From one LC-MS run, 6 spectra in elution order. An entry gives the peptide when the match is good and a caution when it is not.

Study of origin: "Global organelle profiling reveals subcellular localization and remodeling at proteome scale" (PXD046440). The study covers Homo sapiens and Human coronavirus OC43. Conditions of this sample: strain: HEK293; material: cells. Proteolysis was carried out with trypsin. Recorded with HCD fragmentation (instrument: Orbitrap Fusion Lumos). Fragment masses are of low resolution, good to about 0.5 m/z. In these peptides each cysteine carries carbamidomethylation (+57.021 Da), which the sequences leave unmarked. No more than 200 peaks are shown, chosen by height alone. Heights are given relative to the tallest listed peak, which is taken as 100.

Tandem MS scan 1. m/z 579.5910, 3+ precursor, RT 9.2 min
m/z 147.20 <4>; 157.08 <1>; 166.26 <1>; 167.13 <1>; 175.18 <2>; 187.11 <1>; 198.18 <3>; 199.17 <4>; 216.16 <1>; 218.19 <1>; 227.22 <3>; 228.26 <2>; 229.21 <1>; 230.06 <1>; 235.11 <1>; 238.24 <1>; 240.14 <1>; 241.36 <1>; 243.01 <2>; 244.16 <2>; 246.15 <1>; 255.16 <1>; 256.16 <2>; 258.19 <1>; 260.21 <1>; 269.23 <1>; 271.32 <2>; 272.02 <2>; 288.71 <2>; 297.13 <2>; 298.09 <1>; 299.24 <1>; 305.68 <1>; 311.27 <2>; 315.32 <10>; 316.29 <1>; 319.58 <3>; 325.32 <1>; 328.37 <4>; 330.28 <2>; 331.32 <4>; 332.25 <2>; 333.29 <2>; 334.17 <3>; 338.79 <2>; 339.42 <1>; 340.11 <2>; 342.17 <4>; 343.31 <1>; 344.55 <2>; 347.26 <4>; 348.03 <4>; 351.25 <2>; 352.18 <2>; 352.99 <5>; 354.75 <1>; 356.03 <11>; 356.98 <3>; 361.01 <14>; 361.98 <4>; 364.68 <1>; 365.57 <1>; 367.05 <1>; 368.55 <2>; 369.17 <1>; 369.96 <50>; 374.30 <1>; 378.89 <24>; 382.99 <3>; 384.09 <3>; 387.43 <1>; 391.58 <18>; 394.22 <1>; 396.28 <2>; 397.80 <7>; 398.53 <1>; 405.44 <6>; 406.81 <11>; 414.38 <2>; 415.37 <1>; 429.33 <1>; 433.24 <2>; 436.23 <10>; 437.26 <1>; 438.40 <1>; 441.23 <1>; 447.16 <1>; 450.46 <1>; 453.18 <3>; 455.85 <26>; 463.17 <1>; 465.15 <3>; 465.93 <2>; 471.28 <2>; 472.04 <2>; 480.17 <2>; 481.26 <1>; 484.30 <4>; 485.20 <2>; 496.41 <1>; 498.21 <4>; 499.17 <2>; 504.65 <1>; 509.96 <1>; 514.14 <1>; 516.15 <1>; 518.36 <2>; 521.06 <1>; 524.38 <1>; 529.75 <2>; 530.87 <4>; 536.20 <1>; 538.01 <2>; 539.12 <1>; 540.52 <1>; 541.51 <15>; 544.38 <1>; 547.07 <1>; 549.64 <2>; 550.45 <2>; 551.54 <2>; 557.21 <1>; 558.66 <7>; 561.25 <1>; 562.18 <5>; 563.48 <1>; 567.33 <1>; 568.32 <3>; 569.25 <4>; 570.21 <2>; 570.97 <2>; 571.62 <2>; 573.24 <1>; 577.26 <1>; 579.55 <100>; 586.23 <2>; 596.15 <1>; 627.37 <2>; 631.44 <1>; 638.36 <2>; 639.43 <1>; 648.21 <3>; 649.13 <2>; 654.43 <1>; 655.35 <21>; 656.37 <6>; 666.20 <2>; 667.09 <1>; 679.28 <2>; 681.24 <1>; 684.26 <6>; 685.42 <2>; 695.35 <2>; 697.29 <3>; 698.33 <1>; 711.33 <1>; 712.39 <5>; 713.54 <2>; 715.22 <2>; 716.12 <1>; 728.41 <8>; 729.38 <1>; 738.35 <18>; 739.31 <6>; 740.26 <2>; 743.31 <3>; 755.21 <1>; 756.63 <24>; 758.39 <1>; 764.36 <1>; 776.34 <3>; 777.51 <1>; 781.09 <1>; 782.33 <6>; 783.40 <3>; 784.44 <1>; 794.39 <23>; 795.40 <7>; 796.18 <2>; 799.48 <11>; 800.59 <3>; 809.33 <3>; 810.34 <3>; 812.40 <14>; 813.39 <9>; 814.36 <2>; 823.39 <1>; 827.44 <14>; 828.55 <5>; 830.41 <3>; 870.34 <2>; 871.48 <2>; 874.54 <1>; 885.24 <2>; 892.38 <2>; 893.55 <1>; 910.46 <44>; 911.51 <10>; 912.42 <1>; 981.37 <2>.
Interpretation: RVNNGNTAPEDSS[Phospho]PAK (highly likely) or RVNNGNTAPEDS[Phospho]SPAK (less likely)
The doubt is over which residue is modified.
PTMs: phosphorylation on S13
Organism: Homo sapiens
Neutral mass: 1735.751 Da
Order not fixed by the main ion series: R1-N4, P9-E10, D11-S13
Fragment assignments (best match): 147.20 (y1), 218.19 (y2), 315.32 (y3), 684.26 (y6), 910.46 (y8), 455.85 (y8++), 484.30 (b4), 541.51 (b5), 655.35 (b6), 328.37 (b6++), 756.63 (b7), 378.89 (b7++), 827.44 (b8), 812.40 (y8-H3PO4), 406.81 (y8-H3PO4++), 738.35 (b7-H2O), 405.44 (b8-H2O++), 728.41 (a7), 369.96 (b7-H2O++ or b3), 656.37 (b6 isotope), 685.42 (y6 isotope), 739.31 (b7-H2O isotope), 828.55 (b8 isotope), 911.51 (y8 isotope)

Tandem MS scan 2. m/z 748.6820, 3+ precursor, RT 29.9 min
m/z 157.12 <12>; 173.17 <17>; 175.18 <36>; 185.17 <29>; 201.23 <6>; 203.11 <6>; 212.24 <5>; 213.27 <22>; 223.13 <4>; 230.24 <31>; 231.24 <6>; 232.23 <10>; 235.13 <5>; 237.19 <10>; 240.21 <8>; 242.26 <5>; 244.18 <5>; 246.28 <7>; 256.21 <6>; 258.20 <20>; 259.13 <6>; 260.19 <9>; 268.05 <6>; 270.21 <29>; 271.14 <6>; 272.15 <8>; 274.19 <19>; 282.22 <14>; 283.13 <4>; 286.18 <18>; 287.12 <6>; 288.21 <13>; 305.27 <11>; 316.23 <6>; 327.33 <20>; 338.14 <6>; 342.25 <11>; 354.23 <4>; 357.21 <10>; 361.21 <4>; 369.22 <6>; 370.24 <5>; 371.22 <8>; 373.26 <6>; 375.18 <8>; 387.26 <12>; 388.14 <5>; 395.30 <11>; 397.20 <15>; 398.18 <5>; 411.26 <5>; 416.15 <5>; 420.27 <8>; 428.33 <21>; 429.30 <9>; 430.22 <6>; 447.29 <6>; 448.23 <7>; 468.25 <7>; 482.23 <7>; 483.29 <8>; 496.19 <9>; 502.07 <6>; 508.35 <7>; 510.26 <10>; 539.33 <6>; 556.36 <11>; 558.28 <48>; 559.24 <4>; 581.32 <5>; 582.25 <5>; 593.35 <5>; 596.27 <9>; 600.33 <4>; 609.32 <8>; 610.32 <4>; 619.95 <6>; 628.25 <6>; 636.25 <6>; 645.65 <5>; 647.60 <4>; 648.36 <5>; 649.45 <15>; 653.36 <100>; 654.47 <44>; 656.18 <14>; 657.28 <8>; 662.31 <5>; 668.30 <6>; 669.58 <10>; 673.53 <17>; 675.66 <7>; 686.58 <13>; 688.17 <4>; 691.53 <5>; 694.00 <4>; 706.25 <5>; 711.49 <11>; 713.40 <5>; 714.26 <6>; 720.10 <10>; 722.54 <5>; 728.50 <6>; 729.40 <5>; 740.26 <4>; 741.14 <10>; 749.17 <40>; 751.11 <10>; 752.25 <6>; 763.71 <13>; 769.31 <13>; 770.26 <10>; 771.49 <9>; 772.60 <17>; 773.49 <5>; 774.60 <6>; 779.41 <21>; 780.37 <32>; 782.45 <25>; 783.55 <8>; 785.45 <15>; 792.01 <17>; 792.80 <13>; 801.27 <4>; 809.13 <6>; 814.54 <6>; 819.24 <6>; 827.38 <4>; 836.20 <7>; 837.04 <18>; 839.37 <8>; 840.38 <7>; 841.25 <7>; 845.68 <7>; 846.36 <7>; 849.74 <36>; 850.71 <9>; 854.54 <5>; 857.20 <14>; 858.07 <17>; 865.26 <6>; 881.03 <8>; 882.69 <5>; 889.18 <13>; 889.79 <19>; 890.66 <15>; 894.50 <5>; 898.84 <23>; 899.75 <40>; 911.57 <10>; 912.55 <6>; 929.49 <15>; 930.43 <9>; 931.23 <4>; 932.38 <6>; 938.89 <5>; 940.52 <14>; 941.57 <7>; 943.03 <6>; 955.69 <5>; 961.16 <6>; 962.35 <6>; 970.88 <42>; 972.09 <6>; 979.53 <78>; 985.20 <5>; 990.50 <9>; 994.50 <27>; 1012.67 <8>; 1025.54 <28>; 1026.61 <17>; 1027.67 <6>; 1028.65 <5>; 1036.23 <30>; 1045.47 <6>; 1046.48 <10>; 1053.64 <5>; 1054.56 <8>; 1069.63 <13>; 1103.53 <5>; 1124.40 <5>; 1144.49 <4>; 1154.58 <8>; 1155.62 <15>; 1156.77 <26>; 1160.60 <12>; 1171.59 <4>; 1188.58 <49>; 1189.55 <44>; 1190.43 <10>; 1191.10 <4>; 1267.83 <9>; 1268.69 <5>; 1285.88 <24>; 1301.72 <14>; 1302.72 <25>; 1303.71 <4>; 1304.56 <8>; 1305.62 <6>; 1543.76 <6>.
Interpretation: SSLCVN[Deamidated]GSHIYNEEPQGPVR (highly likely) or SSLCVNGSHIYN[Deamidated]EEPQGPVR (less likely)
The doubt is over which residue is modified.
PTMs: deamidation on N6
Organism: Homo sapiens
Neutral mass: 2243.024 Da
Order not fixed by the main ion series: S1-L3, S8-H9
Fragment assignments (best match): 175.18 (y1), 274.19 (y2), 371.22 (y3), 428.33 (y4), 556.36 (y5), 653.36 (y6), 327.33 (y6++), 782.45 (y7), 911.57 (y8), 1025.54 (y9), 1188.58 (y10), 1301.72 (y11), 763.71 (y13++), 792.01 (y14++), 849.74 (y15++), 288.21 (b3), 448.23 (b4), 662.31 (b6), 256.21 (y2-H2O), 354.23 (y3-NH3), 411.26 (y4-NH3), 539.33 (y5-NH3), 894.50 (y8-NH3), 270.21 (b3-H2O), 260.19 (a3), 157.12 (b2-H2O or y1-H2O), 720.10 (y12++ or y19+++), 654.47 (y6 isotope), 783.55 (y7 isotope), 912.55 (y8 isotope), 1026.61 (y9 isotope), 1189.55 (y10 isotope)

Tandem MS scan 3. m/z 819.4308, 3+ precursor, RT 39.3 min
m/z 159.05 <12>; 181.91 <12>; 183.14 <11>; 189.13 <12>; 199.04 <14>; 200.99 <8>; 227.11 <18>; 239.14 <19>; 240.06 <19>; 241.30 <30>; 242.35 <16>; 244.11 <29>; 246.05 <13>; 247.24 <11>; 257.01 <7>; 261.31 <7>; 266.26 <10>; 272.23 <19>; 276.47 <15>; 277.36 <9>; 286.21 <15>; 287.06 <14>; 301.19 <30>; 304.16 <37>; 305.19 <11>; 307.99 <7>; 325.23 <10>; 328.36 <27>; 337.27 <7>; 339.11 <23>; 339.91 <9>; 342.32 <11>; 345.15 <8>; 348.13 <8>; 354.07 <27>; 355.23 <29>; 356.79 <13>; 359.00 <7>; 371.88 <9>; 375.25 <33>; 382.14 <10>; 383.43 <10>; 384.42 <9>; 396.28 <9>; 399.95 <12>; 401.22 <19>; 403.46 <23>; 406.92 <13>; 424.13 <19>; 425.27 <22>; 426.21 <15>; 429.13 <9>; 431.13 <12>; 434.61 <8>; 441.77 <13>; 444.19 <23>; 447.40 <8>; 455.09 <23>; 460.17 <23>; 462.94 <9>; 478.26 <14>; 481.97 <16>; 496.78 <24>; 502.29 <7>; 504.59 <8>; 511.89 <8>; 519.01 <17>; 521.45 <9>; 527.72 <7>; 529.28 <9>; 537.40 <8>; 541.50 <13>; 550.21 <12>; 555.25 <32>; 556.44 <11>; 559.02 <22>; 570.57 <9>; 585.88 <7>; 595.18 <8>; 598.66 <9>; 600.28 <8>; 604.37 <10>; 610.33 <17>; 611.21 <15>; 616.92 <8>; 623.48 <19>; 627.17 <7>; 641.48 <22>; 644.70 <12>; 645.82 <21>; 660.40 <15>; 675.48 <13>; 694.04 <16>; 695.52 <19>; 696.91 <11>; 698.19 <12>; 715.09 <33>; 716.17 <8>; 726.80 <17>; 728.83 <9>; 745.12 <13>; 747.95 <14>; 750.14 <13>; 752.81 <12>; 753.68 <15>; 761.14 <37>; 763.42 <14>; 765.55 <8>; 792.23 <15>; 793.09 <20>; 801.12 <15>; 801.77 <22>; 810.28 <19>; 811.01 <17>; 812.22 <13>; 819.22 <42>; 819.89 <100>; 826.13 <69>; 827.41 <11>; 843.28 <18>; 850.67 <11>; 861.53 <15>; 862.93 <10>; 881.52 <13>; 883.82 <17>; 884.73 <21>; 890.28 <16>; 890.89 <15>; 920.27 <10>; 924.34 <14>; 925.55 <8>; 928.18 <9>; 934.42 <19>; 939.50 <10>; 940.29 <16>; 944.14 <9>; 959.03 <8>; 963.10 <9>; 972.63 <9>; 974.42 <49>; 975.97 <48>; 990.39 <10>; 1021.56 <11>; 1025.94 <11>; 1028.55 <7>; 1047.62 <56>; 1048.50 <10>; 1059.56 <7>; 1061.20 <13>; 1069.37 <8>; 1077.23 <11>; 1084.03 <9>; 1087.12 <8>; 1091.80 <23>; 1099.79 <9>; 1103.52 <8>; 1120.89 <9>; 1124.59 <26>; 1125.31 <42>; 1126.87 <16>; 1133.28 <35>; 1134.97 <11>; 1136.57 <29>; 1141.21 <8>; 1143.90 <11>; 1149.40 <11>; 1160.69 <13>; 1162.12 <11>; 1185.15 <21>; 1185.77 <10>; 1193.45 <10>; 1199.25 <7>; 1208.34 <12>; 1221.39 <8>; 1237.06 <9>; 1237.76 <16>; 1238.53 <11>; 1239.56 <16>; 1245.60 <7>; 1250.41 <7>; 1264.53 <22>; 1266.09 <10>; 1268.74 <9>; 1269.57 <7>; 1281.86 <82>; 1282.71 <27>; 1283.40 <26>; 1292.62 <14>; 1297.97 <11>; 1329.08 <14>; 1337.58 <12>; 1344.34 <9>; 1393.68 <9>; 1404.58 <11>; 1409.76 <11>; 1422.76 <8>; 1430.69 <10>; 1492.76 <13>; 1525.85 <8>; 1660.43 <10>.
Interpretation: SSTSDVLDIQKPPLSHQTFLNK selected as M+1 (about even) or SSTSDVLDIQKPPLSHQTFLN[Deamidated]K (less likely)
Neutral mass: 2455.271 Da (M+1 peak)
Fragment assignments (best match): 521.45 (y4), 974.42 (y8), 1281.86 (y11), 641.48 (y11++), 1409.76 (y12), 826.13 (y14++), 940.29 (y16++), 1141.21 (y20++), 478.26 (b5), 1282.71 (y11 isotope)

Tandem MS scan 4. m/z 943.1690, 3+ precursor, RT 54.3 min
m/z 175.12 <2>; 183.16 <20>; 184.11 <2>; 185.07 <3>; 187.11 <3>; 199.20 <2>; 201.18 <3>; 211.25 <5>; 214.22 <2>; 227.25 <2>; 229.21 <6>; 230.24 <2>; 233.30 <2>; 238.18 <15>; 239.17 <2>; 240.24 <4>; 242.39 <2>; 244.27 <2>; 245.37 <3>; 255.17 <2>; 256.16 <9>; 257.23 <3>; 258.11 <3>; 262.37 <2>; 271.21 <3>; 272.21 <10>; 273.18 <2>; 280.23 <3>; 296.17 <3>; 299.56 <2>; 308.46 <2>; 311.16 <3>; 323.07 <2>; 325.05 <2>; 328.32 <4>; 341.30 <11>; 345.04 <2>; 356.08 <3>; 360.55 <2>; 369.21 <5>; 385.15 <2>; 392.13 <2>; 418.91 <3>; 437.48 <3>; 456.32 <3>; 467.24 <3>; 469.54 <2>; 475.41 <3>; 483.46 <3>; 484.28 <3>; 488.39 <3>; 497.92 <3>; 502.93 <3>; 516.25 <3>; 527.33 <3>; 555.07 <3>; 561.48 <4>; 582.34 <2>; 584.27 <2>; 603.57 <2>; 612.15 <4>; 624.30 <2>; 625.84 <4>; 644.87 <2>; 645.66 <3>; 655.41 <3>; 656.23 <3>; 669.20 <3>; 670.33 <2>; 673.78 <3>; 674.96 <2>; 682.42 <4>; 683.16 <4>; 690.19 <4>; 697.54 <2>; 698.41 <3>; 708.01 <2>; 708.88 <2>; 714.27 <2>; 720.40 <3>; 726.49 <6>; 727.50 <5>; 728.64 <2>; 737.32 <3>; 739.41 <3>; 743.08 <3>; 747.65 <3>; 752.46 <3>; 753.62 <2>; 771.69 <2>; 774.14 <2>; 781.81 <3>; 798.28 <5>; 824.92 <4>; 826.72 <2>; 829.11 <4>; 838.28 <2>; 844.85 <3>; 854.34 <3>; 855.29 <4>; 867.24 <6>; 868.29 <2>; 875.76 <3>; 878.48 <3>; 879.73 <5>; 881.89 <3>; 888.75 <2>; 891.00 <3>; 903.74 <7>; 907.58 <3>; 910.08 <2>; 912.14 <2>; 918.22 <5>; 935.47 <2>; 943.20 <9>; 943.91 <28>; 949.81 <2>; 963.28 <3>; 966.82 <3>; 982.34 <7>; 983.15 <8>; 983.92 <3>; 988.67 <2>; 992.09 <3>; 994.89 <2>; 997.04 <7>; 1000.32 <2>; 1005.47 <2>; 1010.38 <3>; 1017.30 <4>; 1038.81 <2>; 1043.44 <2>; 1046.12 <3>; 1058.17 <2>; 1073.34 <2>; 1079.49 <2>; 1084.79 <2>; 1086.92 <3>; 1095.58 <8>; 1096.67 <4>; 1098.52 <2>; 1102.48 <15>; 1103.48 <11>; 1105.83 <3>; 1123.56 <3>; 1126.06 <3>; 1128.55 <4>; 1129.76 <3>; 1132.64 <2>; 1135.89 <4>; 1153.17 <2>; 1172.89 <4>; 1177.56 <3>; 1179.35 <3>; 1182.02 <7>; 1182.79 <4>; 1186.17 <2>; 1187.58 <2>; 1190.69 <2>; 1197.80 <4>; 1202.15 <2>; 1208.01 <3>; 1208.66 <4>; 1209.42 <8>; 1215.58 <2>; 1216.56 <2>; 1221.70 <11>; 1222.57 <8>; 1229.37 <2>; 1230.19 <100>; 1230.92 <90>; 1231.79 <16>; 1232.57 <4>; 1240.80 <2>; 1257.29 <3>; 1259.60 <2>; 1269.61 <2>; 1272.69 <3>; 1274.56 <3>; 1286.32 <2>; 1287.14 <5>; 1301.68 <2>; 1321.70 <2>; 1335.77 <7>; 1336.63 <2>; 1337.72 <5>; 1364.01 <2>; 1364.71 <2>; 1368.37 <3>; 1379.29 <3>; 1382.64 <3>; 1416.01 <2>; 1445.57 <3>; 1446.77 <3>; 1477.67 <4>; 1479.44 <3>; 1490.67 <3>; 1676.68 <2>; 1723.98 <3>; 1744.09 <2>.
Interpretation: ASPIPGTPDRLPCQQ[Deamidated]LLQQAQAAIPR (about even) or ASPIPGTPDRLPCQQLLQQ[Deamidated]AQAAIPR (less likely) or ASPIPGTPDRLPCQQLLQ[Deamidated]QAQAAIPR (less likely)
The doubt is over which residue is modified.
Organism: Homo sapiens
Neutral mass: 2826.485 Da
Fragment assignments (best match): 175.12 (y1), 272.21 (y2), 456.32 (y4), 527.33 (y5), 655.41 (y6), 726.49 (y7), 1095.58 (y10), 1208.66 (y11), 1337.72 (y12), 1102.48 (y19++), 1230.19 (y22++), 256.16 (b3), 369.21 (b4), 624.30 (b7), 238.18 (b3-H2O), 341.30 (a4), 1096.67 (y10 isotope)

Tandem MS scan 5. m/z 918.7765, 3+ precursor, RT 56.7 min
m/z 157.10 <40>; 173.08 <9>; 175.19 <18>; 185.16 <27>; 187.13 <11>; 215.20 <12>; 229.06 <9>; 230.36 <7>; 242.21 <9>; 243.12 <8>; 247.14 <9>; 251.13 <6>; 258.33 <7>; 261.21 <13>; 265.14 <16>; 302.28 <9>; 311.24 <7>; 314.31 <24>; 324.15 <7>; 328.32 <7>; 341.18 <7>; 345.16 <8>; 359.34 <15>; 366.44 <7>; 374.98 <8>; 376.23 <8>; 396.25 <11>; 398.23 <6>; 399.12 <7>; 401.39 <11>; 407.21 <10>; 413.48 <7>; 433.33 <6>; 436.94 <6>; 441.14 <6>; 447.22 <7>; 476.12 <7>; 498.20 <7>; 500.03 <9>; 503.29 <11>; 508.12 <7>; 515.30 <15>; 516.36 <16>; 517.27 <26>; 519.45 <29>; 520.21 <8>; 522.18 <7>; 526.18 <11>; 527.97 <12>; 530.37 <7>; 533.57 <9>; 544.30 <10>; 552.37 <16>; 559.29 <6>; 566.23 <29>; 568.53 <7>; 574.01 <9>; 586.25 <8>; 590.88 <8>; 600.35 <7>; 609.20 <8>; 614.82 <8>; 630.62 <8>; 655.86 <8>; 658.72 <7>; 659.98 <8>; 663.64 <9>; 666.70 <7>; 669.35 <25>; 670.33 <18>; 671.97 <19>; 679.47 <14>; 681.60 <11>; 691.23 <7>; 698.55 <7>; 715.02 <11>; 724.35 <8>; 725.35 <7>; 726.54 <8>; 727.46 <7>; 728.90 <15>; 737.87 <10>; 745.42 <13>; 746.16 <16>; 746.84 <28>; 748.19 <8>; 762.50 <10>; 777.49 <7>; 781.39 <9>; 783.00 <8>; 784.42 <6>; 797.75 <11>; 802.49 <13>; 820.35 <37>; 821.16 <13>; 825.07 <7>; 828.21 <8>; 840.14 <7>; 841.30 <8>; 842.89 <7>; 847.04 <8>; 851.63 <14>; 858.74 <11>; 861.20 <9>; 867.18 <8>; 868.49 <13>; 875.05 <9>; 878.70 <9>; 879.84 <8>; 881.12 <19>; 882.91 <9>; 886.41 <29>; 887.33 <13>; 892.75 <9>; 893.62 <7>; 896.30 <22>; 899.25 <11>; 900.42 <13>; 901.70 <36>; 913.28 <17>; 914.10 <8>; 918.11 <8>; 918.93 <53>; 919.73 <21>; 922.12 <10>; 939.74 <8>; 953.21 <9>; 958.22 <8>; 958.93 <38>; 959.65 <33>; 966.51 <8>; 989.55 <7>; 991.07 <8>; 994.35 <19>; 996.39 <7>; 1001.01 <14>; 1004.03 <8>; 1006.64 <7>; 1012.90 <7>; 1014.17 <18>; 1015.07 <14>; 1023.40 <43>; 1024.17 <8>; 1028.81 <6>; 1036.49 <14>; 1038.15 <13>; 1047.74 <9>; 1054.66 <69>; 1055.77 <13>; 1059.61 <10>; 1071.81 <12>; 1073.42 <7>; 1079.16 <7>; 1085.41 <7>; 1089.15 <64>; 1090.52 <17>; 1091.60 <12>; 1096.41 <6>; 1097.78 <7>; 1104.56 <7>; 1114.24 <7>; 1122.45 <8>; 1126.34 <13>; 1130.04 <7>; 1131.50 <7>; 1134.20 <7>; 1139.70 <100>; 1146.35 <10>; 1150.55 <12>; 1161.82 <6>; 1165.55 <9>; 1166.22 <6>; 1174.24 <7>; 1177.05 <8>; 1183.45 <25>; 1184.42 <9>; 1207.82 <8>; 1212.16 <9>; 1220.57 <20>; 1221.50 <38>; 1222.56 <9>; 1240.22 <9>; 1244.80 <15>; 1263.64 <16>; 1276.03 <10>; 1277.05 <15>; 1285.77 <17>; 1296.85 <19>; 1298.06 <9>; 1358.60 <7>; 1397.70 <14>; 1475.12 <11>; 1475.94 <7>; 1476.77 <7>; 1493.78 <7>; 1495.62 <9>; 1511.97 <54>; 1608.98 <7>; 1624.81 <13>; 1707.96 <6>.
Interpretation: ALEYTMEN[Deamidated]YFPELDRPDVPQGLR (more likely than not) or ALEYTMENYFPELDRPDVPQ[Deamidated]GLR (less likely)
The doubt is over which residue is modified.
Organism: Homo sapiens
Neutral mass: 2753.308 Da
Fragment assignments (best match): 175.19 (y1), 345.16 (y3), 669.35 (y6), 784.42 (y7), 901.70 (y15++), 958.93 (y16++), 1023.40 (y17++), 1089.15 (y18++), 1139.70 (y19++), 1221.50 (y20++), 1285.77 (y21++), 185.16 (b2), 314.31 (b3), 1263.64 (b10), 745.42 (b12++), 552.37 (y5-H2O), 157.10 (a2 or y1-H2O), 820.35 (y14++ or b7-H2O)

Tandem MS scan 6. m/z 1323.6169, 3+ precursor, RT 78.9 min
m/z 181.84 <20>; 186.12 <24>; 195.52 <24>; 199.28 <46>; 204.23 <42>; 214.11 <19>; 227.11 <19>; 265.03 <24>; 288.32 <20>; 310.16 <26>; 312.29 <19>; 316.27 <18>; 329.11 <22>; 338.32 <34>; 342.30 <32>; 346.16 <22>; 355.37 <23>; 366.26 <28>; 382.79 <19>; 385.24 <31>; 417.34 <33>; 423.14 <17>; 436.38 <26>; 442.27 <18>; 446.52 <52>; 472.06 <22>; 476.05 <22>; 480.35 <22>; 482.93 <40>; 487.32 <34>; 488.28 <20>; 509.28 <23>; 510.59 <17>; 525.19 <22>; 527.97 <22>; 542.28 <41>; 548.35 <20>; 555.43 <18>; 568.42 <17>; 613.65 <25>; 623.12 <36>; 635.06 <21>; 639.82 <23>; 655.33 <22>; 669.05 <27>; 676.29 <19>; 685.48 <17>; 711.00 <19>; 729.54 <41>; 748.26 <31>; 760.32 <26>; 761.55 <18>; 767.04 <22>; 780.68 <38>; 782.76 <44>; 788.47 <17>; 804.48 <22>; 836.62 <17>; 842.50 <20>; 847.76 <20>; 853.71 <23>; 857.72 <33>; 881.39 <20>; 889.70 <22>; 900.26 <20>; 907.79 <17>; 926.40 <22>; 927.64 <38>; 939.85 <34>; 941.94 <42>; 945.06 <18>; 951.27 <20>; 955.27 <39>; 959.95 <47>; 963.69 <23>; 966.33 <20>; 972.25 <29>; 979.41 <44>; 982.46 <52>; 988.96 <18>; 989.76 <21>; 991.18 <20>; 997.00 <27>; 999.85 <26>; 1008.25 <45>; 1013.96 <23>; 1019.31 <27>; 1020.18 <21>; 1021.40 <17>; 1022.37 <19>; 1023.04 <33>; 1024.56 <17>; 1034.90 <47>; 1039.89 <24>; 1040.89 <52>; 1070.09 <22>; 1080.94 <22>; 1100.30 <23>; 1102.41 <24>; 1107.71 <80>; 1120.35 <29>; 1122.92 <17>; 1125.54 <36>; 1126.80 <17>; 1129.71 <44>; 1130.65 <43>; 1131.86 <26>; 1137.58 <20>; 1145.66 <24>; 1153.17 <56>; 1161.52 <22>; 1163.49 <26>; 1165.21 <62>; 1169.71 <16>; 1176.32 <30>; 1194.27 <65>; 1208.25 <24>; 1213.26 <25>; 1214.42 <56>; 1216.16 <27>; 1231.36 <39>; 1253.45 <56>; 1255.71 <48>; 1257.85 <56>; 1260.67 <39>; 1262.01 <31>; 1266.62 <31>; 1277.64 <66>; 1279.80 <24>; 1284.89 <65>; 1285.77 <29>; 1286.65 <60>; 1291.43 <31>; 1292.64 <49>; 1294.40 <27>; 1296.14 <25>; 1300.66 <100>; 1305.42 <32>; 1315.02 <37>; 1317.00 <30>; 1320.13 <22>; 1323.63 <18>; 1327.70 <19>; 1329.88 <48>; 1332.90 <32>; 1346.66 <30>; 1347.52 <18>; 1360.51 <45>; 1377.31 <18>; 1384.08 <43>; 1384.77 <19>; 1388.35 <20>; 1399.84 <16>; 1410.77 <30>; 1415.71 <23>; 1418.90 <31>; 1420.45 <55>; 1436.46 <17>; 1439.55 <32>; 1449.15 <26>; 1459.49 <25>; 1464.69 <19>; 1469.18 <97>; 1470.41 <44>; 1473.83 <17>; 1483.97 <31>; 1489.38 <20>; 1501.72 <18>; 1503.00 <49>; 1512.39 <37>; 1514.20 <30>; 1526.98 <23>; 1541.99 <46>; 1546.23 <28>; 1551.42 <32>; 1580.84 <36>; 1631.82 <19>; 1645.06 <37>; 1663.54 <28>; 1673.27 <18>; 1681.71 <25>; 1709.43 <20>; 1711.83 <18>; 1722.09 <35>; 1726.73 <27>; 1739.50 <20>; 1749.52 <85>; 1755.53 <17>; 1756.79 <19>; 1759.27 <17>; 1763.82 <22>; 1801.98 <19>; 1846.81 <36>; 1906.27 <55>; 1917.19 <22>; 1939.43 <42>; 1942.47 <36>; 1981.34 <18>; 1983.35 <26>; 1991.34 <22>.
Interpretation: unassigned
Neutral mass: 3967.829 Da